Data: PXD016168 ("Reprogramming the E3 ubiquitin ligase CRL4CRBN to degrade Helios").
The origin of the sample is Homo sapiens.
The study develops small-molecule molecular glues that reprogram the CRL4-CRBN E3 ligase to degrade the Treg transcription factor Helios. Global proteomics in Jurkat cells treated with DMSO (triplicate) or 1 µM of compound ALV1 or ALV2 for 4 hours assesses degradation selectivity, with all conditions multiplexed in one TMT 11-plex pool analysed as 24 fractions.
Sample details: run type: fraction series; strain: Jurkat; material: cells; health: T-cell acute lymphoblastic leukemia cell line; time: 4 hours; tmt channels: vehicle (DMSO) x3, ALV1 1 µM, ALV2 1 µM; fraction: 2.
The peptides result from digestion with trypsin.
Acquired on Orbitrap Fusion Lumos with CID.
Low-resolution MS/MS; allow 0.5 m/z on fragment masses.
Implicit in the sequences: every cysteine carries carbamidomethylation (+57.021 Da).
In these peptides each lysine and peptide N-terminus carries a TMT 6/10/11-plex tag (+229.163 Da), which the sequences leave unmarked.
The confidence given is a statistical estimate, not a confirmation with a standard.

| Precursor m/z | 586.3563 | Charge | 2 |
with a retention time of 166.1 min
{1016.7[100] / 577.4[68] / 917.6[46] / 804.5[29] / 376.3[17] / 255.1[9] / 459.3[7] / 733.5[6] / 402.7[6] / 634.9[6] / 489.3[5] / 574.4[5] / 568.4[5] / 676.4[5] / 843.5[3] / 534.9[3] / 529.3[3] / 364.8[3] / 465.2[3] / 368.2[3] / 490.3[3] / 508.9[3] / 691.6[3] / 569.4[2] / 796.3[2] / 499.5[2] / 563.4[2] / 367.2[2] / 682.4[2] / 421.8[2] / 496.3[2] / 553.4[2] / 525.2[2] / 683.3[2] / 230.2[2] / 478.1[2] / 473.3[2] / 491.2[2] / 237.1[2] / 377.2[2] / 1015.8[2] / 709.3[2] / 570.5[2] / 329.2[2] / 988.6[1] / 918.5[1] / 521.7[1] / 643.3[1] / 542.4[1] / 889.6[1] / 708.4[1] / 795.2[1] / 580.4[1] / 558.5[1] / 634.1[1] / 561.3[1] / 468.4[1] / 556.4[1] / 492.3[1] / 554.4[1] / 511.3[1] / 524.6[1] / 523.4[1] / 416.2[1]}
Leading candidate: VSLFGALVH
Posterior probability: 0.99
Could also be: none found
Modified residues: only the fixed ones; Precursor mass error: +1.4 ppm; Bond coverage: 7 of 8; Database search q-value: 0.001; Source protein: Gamma-tubulin complex component 6 (TUBGCP6, Q96RT7); Position in protein: 212-220; Measured neutral mass: 1170.698 Da
Peak annotations: 255.1 y2 | 368.2 y3 | 529.3 b3 | 577.4 prec-H2O++ | 676.4 b4 | 733.5 b5 | 804.5 b6 | 843.5 y8 | 917.6 b7 | 918.5 b7 iso1 | 1016.7 b8